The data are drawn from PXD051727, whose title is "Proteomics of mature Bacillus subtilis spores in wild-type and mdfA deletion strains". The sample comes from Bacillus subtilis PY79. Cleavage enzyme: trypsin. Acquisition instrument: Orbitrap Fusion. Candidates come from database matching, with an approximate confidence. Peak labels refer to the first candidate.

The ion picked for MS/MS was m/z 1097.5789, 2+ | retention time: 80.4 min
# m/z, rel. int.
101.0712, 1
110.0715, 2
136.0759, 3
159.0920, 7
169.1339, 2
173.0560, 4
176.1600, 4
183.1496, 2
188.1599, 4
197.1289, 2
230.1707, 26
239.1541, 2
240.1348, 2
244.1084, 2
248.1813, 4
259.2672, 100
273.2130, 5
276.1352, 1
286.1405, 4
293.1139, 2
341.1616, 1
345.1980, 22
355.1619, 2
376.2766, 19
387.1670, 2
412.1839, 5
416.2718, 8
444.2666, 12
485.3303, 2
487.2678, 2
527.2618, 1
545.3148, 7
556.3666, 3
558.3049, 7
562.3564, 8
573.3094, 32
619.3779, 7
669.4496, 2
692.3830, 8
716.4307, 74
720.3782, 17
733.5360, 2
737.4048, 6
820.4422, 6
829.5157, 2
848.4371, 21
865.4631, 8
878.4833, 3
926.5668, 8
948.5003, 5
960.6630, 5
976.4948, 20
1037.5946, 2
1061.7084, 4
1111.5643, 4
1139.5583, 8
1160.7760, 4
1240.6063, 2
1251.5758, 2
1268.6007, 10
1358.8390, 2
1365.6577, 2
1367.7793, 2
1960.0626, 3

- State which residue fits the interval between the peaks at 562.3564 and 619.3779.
  The peaks are 57.0215 apart, matching glycine (G) with residue mass 57.0215.

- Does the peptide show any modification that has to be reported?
  Yes. Modification entry: a TMT 6/10/11-plex tag on the N-terminus and a TMT 6/10/11-plex tag on K14.

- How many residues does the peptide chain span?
  Its length is 14 residues.

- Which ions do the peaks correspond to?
  y4: 716.4307
b3: 573.3094
whole tag: 230.1707
b1: 345.1980
b5: 848.4371
b6: 976.4948
y1: 376.2766
b4: 720.3782
b2: 444.2666
b8: 1268.6007
a2: 416.2718
y6: 926.5668
a4: 692.3830
b7: 1139.5583
y2: 562.3564
a3: 545.3148
imm(W): 159.0920
y3: 619.3779
a5: 820.4422
a6: 948.5003
a7: 1111.5643
imm(Y): 136.0759
y5: 829.5157
a8: 1240.6063
internal-GW: 244.1084
b8-NH3: 1251.5758
internal-YE: 293.1139
b9: 1365.6577
y7-H2O: 1037.5946
internal-FQ: 276.1352
internal-PGW: 341.1616
imm(Q): 101.0712

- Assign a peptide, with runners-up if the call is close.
  - [TMT6plex]-DVEFQQYEPIPGWK[TMT6plex], probability 99%

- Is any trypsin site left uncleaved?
  None were missed.

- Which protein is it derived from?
  Copper-binding protein CutI (cutI, P94431), residues 65 to 78.